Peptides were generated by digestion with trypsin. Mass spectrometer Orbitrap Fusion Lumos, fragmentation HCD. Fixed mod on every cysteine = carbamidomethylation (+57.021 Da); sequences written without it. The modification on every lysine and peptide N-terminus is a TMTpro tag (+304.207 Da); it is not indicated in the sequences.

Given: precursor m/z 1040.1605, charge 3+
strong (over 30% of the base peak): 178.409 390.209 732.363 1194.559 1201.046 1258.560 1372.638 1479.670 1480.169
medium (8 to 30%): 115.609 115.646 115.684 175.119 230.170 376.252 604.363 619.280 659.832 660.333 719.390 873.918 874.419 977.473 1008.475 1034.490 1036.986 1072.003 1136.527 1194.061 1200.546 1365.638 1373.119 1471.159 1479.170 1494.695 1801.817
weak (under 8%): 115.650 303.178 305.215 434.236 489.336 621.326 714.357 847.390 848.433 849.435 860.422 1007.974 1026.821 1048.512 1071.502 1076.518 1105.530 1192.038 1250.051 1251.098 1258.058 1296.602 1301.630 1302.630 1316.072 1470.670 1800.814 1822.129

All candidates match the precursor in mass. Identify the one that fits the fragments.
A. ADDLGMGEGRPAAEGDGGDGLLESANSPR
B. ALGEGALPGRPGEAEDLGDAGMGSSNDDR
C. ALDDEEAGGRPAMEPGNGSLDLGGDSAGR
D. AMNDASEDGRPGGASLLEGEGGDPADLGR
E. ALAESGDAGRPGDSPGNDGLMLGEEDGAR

It's C: ALDDEEAGGRPAMEPGNGSLDLGGDSAGR. The matched b and y ions number 4 for A, 3 for B, 23 for C, 5 for D and 5 for E.

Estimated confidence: 99%
Fragment ions:
y1 175.119
y3 303.178
whole tag 305.215
b1 376.252
y4 390.209
b2 489.336
b3 604.363
y7 619.280
b10++ 659.832
b10++ M+1 660.333
y8-H2O 714.357
b4 719.390
y8 732.363
y9 847.390
b5 848.433
b14++ 873.918
b14++ M+1 874.419
b6 977.473
b17++ 1007.974
b17++ M+1 1008.475
precursor-NH3+++ 1034.490
b7 1048.512
y23++ 1071.502
b8 1105.530
y25-NH3++ 1192.038
b21++ 1194.061
y25++ 1200.546
y26++ 1258.058
y14-NH3 1258.560
b10-NH3 1301.630
b10-NH3 M+1 1302.630
y15 1372.638
y19 1800.814
y19 M+1 1801.817